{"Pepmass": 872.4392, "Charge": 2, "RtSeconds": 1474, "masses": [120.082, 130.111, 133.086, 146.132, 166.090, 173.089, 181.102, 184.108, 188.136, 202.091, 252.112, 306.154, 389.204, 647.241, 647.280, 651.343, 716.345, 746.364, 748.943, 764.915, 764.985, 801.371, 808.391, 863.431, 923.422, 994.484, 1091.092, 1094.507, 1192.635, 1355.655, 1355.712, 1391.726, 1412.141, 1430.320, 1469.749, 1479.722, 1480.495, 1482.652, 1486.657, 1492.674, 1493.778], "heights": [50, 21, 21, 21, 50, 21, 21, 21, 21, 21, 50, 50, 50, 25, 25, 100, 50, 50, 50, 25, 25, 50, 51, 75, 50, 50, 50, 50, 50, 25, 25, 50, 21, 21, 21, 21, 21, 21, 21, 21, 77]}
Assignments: 651.343 [y5], 1391.726 [y11], 252.112 [b2 +HN], 808.391 [b7], 994.484 [b8 +W], 1355.655 [b11 +VVY], 863.431 [precursor-H2O 2+]
First choice: HNTINDLWVVYNQK
Chance of being right: 0.90
Modifications: none
Theoretical neutral mass: 1742.8740 Da
Error: -5.8 ppm
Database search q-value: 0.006

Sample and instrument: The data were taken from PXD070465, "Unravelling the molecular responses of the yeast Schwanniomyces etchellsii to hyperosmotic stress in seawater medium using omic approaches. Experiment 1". Sample details: organism: Schwanniomyces etchellsii; strain: CECT 11406; material: yeast cells. The enzyme used for digestion was trypsin. Instrument = TripleTOF 6600+.